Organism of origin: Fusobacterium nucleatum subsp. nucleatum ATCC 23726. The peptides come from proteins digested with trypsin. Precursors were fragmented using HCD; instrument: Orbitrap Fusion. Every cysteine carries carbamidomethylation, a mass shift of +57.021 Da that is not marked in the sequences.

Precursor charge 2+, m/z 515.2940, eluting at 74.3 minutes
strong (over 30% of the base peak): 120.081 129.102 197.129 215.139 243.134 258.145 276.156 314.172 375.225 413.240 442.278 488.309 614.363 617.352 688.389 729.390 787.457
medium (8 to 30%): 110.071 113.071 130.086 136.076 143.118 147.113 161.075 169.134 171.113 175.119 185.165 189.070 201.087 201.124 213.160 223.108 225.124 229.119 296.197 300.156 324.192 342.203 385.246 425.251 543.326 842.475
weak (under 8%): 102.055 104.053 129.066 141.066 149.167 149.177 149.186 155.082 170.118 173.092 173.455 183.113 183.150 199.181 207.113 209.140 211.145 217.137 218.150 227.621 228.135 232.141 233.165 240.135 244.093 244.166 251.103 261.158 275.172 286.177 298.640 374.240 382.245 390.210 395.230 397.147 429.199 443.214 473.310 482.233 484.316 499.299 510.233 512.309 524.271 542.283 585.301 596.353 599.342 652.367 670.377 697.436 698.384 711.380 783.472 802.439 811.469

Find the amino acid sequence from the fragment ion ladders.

Taking the precursor at m/z 515.2940 with its charge of 2+, we get a neutral mass of 1028.573 Da.

With water plus a proton (19.018) as the starting point, the y ladder from the C-terminus reads:
y1 147.113: +128.095 = K
y2 276.156: +129.043 = E
y3 375.225: +99.069 = V
y4 488.309: +113.084 = L/I
y5 617.352: +129.043 = E
y6 688.389: +71.037 = A
y7 787.457: +99.068 = V
MH+ - last y ion: 242.12 = perhaps E + L/I, or K + N (order unknown)

b ions, from the N-terminus, starting at a proton (1.007):
b2 243.134: +242.127 = perhaps E + L/I, or K + N (order unknown)
b3 342.203: +99.069 = V
b4 413.240: +71.037 = A
b5 542.283: +129.043 = E

Result: [gap 242.127]VAELVEK, incomplete where a mass is shown. L = Leu or Ile.

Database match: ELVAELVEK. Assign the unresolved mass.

- EL: calculated 242.127, observed 242.127
Total: 1028.575 Da calculated, 1028.573 Da from the precursor.

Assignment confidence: 99%
Assigned peaks: a1 (102.055), y1-H2O (129.102), y1-NH3 (130.086), int. VA-CO (143.118), y1 (147.113), int. VA (171.113), int. AE-CO (173.092), int. LV-CO (185.165), int. AE (201.087), int. VE-CO (201.124), int. LV (213.160), a2 (215.139), b2-H2O (225.124), int. VE (229.119), b2 (243.134), y2-H2O (258.145), y2 (276.156), int. VAE (300.156), int. AEL (314.172), b3-H2O (324.192), b3 (342.203), y3 (375.225), a4 (385.246), b4-H2O (395.230), b4 (413.240), y4 (488.309), b5-H2O (524.271), b5 (542.283), y5-H2O (599.342), y5 (617.352), y6-H2O (670.377), y6 (688.389), y7 (787.457)